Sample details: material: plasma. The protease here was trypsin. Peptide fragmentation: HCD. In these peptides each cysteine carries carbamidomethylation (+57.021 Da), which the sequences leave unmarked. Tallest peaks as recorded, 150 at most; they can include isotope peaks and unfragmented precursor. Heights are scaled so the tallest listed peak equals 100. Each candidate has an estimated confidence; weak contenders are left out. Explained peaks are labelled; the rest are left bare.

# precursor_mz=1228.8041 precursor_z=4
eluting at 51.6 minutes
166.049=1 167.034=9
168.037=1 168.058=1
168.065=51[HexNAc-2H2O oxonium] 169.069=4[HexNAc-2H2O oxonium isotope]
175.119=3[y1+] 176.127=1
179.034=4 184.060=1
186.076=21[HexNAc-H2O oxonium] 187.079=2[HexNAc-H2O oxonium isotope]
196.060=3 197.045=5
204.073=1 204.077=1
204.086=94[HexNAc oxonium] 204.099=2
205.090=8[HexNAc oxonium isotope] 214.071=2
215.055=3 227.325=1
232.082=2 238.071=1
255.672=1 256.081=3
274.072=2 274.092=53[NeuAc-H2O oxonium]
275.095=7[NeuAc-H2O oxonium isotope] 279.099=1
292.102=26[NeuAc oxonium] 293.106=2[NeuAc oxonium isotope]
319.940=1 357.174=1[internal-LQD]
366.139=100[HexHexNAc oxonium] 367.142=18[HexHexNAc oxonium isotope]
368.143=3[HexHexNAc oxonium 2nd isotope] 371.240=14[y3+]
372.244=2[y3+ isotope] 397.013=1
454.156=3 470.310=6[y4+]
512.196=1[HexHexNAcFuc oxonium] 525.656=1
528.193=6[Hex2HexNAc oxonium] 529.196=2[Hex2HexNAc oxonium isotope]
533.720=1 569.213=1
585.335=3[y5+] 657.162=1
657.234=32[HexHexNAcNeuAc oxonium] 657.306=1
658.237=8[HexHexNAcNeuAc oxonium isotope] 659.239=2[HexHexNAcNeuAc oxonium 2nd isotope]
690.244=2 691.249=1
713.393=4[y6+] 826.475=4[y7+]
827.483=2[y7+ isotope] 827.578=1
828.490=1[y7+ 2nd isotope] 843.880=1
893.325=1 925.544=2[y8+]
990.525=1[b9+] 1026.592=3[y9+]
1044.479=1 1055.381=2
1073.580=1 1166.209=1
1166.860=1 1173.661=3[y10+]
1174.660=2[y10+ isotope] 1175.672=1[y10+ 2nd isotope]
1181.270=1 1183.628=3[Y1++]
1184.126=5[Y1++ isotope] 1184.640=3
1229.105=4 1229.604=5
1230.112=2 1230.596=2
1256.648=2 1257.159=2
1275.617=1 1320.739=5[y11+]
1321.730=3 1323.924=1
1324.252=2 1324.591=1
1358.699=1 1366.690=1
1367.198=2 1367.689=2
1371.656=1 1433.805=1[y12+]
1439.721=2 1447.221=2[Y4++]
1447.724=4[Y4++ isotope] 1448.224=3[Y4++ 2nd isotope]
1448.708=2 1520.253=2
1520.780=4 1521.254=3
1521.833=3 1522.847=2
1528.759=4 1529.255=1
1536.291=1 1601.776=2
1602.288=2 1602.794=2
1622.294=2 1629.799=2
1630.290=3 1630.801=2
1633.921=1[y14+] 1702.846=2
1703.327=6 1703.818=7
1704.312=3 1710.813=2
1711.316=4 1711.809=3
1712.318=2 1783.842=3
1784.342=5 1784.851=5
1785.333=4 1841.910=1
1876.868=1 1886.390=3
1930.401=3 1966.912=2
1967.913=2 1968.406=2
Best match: VSNQTLSLFFTVLQDVPVR carrying about 2749 Da of N-glycan of unsettled composition (prob. 90%)